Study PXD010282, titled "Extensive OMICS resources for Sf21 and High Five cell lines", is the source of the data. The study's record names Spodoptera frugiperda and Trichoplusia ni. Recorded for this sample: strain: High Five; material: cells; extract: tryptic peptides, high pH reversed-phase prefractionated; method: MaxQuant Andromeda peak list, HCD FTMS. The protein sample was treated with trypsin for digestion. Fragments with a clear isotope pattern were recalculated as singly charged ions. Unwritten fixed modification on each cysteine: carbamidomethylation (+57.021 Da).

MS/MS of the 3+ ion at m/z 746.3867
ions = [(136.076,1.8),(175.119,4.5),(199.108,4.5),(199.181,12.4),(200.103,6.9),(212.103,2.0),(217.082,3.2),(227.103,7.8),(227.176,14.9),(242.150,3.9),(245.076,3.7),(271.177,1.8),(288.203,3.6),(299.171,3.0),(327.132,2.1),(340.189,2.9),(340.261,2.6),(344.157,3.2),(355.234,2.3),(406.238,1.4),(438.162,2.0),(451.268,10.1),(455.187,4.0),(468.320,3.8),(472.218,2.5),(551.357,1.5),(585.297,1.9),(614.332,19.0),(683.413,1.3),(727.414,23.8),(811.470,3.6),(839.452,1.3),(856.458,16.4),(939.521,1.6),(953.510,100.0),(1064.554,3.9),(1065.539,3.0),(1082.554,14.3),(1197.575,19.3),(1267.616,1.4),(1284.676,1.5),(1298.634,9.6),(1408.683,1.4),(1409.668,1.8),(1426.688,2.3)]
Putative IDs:
- ILIQTNQQTDEPELYYLR	firm, 99%
Monoisotopic mass: 2236.1376 Da
Error: +0.3 ppm
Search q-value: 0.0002
Precursor neutral mass: 2236.138 Da
Order not fixed by the main ion series: T5-N6
Interpreted peaks: 953.51 [y_7] | 727.41 [y_5] | 1197.58 [y_9] | 614.33 [y_4] | 856.46 [y_6] | 227.18 [b_2] | 1082.55 [y_8] | 199.18 [a_2] | 451.27 [y_3] | 1298.63 [y_10] | 227.10 [int(EP)] | 199.11 [int(EP-CO)] | 175.12 [y_1] | 242.15 [int(IQ)] | 468.32 [b_4] | 245.08 [int(DE)] | 288.20 [y_2] | 811.47 [b_7] | 217.08 [int(TD)] | 344.16 [int(QTN)] | 340.19 [int(PEL)] | 340.26 [b_3] | 472.22 [int(QTNQ)] | 1426.69 [y_11] | 355.23 [int(LIQ)] | 327.13 [int(YY)] | 136.08 [imm Y] | 271.18 [y_2-NH3] | 1409.67 [y_11-NH3] | 939.52 [b_8] | 551.36 [b_5-H2O] | 1267.62 [b_11-NH3] | 1408.68 [y_11-H2O] | 683.41 [b_6]